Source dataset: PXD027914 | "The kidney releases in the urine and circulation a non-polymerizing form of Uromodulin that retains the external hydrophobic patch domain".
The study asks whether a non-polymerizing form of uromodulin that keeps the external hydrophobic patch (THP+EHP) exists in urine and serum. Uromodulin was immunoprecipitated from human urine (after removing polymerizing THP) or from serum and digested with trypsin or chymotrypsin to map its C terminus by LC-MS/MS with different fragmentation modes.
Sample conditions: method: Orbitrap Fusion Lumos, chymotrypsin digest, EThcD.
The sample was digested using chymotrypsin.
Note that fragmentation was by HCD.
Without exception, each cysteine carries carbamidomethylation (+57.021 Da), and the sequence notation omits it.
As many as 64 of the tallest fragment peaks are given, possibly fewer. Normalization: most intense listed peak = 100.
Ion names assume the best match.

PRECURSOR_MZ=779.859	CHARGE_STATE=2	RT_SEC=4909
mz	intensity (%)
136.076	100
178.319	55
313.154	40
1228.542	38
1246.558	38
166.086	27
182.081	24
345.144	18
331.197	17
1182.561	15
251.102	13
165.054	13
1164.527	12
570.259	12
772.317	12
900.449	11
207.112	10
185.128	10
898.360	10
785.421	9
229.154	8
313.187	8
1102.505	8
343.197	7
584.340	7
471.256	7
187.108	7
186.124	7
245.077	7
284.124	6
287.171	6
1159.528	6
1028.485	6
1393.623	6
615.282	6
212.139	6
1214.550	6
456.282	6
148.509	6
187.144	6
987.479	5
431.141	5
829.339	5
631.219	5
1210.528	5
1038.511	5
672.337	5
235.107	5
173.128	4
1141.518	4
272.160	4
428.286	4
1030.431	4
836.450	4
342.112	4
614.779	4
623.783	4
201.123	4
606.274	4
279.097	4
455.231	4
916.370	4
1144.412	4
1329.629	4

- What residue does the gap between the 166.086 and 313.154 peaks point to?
  Difference 147.068, in line with phenylalanine (F) (residue mass 147.068).

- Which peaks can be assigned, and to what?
  166.086 [y1], 212.139 [b2-H2O], 313.154 [y2], 313.187 [b3-H2O], 331.197 [b3], 455.231 [PPM(ox)L internal], 570.259 [PPM(ox)LD internal], 614.779 [b12-H2O++], 615.282 [b12-H2O++ 13C], 623.783 [b12++], 672.337 [b6], 785.421 [b7], 836.450 [b8-CH4SO], 900.449 [b8], 987.479 [b9], 1038.511 [b10-CH4SO], 1102.505 [b10], 1141.518 [b11-H2O], 1159.528 [b11], 1182.561 [b12-CH4SO], 1246.558 [b12], 1329.629 [b13-CH4SO], 1393.623 [b13]

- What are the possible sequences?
  #1 KTTPPM(ox)LDSDGSFF - 99%

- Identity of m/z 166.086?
  m/z 166.086 is due to y1, that is, the last residue (F), charge 1+.

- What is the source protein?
  Immunoglobulin heavy constant gamma 2 (IGHG2, P01859), residues 271 to 284.

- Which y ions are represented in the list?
  y1 and y2.